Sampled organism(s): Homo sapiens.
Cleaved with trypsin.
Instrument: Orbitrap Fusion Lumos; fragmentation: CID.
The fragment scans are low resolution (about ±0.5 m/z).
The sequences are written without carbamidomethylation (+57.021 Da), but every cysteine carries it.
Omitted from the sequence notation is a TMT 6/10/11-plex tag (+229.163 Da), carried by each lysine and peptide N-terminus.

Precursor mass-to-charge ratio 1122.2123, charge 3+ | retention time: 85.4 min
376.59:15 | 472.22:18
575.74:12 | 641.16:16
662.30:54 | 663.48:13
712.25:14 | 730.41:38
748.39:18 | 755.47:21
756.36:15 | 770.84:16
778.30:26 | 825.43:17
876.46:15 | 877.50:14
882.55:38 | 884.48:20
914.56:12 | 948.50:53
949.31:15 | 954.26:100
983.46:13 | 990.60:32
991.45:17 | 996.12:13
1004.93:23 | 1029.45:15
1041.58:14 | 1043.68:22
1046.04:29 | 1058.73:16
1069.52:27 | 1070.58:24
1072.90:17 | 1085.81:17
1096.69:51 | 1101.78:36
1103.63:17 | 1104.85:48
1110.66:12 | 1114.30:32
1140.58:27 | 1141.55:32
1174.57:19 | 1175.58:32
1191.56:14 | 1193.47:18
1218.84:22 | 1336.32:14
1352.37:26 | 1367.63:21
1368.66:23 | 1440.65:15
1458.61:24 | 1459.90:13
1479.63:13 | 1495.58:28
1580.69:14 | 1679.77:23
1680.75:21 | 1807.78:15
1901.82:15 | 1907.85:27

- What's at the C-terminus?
  Lysine, K.

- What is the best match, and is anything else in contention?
    SPVQCIDYSGDEVQVTTTDGTGYSAQK (confidence 99%)

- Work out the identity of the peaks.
  641.16 -> b(4) | 662.30 -> y(4) | 663.48 -> y(4) isotope | 825.43 -> y(5) | 882.55 -> y(6) | 914.56 -> b(6) | 948.50 -> y(16)-H2O 2+ | 954.26 -> b(15) 2+ | 983.46 -> y(7) | 1004.93 -> b(16) 2+ | 1029.45 -> b(7) | 1043.68 -> y(18) 2+ | 1046.04 -> b(17)-H2O 2+ | 1096.69 -> b(18)-H2O 2+ | 1174.57 -> b(8)-H2O | 1175.58 -> b(8)-NH3 | 1191.56 -> b(20) 2+ | 1352.37 -> b(23) 2+ | 1440.65 -> y(12)-H2O | 1458.61 -> y(12) | 1495.58 -> b(26) 2+ | 1580.69 -> b(12) | 1679.77 -> b(13) | 1680.75 -> b(13) isotope | 1807.78 -> b(14)

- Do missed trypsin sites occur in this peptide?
  No.

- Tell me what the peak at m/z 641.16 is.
  At m/z 641.16 the ion is b(4), which denotes the first 4 residues (SPVQ), charge 1+.